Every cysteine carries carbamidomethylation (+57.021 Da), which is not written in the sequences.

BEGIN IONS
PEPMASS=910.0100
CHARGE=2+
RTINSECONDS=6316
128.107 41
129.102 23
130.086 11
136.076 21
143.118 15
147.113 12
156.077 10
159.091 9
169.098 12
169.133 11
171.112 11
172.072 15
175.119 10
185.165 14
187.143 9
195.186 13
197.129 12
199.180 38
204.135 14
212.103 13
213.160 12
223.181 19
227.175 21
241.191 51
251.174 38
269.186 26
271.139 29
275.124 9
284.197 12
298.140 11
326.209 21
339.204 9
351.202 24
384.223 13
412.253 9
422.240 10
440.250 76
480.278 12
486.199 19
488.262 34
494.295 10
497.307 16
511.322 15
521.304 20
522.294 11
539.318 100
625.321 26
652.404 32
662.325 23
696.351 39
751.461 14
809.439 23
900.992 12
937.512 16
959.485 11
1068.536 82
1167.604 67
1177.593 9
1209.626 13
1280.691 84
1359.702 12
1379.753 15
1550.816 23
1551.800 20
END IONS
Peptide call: (ac)-LLGNVLVCVLAHHFGK
Estimated confidence: moderate
Observed mass: 1818.005 Da
Ions assigned:
147.113,y1
204.135,y2
351.202,y3
488.262,y4
625.321,y5
696.351,y6
809.439,y7
1068.536,y9
1167.604,y10
1280.691,y11
1379.753,y12
1550.816,y14
269.186,b2
326.209,b3
440.250,b4
539.318,b5
652.404,b6
751.461,b7
129.102,y1-H2O
130.086,y1-NH3
251.174,b2-H2O
422.240,b4-H2O
521.304,b5-H2O
522.294,b5-NH3
128.107,a1
241.191,a2
412.253,a4
511.322,a5
900.992,precursor-H2O++
143.118,int LG-CO
171.112,int LG
172.072,int GN
185.165,int VL-CO
213.160,int VL
271.139,int GNV
275.124,int HH
284.197,int VLA
384.223,int LGNV

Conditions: This one is from Homo sapiens. Recorded for this sample: material: wound fluid; clinical group: fingertip amputation wound; treatment: silicone finger cap. Digestion was done with trypsin. The instrument used was Q Exactive HF.